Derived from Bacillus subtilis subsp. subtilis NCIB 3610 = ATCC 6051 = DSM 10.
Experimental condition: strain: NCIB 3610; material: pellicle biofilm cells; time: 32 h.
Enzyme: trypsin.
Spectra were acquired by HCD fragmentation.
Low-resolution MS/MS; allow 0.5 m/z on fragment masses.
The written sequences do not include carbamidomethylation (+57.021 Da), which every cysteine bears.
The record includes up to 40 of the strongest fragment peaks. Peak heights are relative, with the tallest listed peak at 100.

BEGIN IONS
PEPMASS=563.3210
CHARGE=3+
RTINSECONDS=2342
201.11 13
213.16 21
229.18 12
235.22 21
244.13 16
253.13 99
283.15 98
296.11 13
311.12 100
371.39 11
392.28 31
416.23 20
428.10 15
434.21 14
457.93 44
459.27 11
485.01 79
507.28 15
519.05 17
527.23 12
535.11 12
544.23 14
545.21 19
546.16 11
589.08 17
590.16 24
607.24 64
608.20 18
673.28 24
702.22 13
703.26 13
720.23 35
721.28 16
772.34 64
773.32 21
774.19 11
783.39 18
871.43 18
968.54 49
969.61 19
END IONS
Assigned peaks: y4 (416.23) | y5 (544.23) | y6 (673.28) | y7 (772.34) | y8 (871.43) | y9 (968.54) | y9^2+ (485.01) | b6 (607.24) | b7 (720.23) | y5-NH3 (527.23) | b5-NH3 (519.05) | b6-NH3 (590.16) | b7-H2O (702.22) | b7-NH3 (703.26) | b6 isotope (608.20) | b7 isotope (721.28) | y7 isotope (773.32) | y9 isotope (969.61)
Call: QHNVGAIPVVEQGVLK
Posterior probability: 0.90
Mods: none; Formula: C75H126N22O22; Error: -0.3 ppm; Explained intensity: 45%; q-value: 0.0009; Protein: CBS domain-containing protein YhcV (yhcV, P54606); Organism: Bacillus subtilis; Neutral mass: 1686.941 Da